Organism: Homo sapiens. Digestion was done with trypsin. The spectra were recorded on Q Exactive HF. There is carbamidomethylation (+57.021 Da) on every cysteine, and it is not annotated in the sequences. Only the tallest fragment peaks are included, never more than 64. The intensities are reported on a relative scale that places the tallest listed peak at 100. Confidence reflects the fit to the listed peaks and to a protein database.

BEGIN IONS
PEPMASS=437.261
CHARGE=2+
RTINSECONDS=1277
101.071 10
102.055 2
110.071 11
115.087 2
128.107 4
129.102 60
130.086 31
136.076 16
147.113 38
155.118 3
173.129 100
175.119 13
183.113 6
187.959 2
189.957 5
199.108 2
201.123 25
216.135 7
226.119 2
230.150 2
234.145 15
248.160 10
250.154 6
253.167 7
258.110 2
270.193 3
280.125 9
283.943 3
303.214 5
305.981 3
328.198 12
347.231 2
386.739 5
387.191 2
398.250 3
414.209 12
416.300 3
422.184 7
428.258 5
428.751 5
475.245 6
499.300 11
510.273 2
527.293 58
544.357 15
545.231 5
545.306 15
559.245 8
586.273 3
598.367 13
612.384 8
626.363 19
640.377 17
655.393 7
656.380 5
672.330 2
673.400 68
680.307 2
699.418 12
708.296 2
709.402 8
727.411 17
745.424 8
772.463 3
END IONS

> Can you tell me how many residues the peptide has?
Residue count: 7.

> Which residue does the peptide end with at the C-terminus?
That is lysine (K).

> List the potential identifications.
TVEQLRK - 98%

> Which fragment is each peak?
101.071 imm(Q), 102.055 imm(E), 129.102 y1-H2O, 130.086 y1-NH3, 147.113 y1, 173.129 a2, 183.113 b2-H2O, 201.123 b2, 258.110 internal EQ, 270.193 internal LR, 303.214 y2, 328.198 y5-H2O++, 386.739 y6++, 398.250 internal QLR, 416.300 y3, 428.258 p-H2O++, 428.751 p-NH3++, 527.293 internal EQLR, 544.357 y4, 655.393 y5-H2O, 673.400 y5, 699.418 a6, 709.402 b6-H2O, 727.411 b6, 772.463 y6

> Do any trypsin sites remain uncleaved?
Missed cleavages: 1; C-terminal to R6.

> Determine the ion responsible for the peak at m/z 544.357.
Peak at m/z 544.357, assigned y4: the last 4 residues (QLRK), charge 1+.

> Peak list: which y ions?
y1, y2, y3, y4, y5 and y6.